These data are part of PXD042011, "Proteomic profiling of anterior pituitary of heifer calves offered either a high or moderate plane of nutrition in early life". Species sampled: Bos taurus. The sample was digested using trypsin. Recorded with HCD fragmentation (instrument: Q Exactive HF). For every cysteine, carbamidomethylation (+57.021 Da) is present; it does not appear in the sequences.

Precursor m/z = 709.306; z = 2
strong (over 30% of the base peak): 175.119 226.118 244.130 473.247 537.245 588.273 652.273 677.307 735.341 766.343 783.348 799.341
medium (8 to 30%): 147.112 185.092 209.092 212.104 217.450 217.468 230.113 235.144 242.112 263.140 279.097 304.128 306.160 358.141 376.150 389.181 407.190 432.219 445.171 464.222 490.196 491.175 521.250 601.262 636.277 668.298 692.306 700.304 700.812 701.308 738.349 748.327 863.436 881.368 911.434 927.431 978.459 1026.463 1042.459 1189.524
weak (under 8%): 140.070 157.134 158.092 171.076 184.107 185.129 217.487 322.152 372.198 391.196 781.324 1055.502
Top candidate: [Gln->pyro-Glu]-QTYDKFDTNM[Oxidation]R
Probability correct: 0.99
Theoretical neutral mass: 1416.5980 Da | Explained intensity: 57% | Bonds covered: 7 of 10 | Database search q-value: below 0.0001 | Measured neutral mass: 1416.597 Da | Residues whose order the peaks leave open: Q1-Y3, T8-N9
Peaks accounted for: y1-NH3 158.09, y1 175.12, a2 185.09, y2 322.15, b3-H2O 358.14, y3-CH4SO 372.20, b3 376.15, internal DKF 391.20, internal YDK 407.19, y7-CH4SO 2+ 432.22, y7 2+ 464.22, y4-CH4SO 473.25, b4 491.18, y4 537.25, y5-CH4SO 588.27, b5-H2O 601.26, y5 652.27, p-CH4SO 2+ 677.31, p-H2O 2+ 700.30, y6-CH4SO 735.34, a6 738.35, b6-H2O 748.33, b6 766.34, y6-H2O 781.32, y6 799.34, y7-CH4SO 863.44, b7 881.37, y7 927.43, y8-CH4SO 978.46, y8 1042.46